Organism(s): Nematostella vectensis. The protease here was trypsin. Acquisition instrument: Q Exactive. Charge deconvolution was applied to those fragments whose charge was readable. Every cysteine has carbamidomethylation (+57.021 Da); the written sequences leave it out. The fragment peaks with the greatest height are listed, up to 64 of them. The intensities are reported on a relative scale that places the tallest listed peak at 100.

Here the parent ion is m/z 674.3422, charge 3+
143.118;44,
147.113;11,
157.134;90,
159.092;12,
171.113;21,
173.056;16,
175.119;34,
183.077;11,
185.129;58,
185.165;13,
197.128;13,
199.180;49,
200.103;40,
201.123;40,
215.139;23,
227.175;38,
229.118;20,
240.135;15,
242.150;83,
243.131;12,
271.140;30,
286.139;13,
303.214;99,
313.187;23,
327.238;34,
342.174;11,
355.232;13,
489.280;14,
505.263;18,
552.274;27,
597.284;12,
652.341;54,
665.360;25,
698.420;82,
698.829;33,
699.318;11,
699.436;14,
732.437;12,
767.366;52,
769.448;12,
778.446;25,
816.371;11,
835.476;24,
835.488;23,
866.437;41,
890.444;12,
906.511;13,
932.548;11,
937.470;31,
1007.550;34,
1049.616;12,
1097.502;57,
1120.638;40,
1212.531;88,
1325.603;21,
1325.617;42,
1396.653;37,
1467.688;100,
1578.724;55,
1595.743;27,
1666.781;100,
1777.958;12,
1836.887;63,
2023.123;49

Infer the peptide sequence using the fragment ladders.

For the precursor at m/z 674.3422 in charge state 3+, the neutral mass is 2020.005 Da.

y series, reading in from the C-terminus, initial value water plus a proton (19.018):
y1 175.119: +156.101 = R
y2 303.214: +128.095 = K
y? 489.280: +186.066 = possibly W, or A + D, or E + G (order not shown)
y? 652.341: +163.061 = Y
y? 767.366: +115.025 = D
y? 866.437: +99.071 = V
y? 937.470: +71.033 = A
y? 1097.502: +160.032 = C(+57.02)
y? 1212.531: +115.029 = D
y? 1325.617: +113.086 = L/I
y? 1396.653: +71.036 = A
y? 1467.688: +71.035 = A
y? 1595.743: +128.055 = Q
y? 1666.781: +71.038 = A
y? 1836.887: +170.106 = possibly A + V, or G + L/I (order not shown)
Spacing between the final y ion and MH+: 184.13 = possibly A + L/I (order not shown)

b series | from N-terminus | start H+ (1.007):
b2 185.129: +184.122 = possibly A + L/I (order not shown)
b3 242.150: +57.021 = G
b4 355.232: +113.082 = L/I

Putting the steps together: [184.122]GLAQAALDCAVDY[186.066]KR. This is not a full sequence. I and L are not distinguished.

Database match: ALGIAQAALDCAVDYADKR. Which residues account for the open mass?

AL weighs 184.121, for the gap of 184.122.
AD weighs 186.064, for the gap of 186.066.
Its calculated mass is 2020.005 Da, and the precursor gives 2020.005.

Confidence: firm, 99%
Annotated peaks: 143.118 = int(LG-CO) | 157.134 = a2 | 171.113 = int(LG) | 175.119 = y1 | 185.129 = b2 | 200.103 = int(AQ) | 201.123 = int(LD-CO) | 229.118 = int(LD) | 242.150 = b3 | 271.140 = int(AQA) | 286.139 = int(AVD) | 303.214 = y2 | 313.187 = int(IAQ) | 327.238 = a4 | 355.232 = b4 | 489.280 = y4 | 652.341 = y5 | 698.829 = y12++ | 767.366 = y6 | 866.437 = y7 | 890.444 = y16++ | 906.511 = b10-H2O | 937.470 = y8 | 1097.502 = y9 | 1212.531 = y10 | 1325.617 = y11 | 1396.653 = y12 | 1467.688 = y13 | 1578.724 = y14-NH3 | 1595.743 = y14 | 1666.781 = y15 | 1836.887 = y17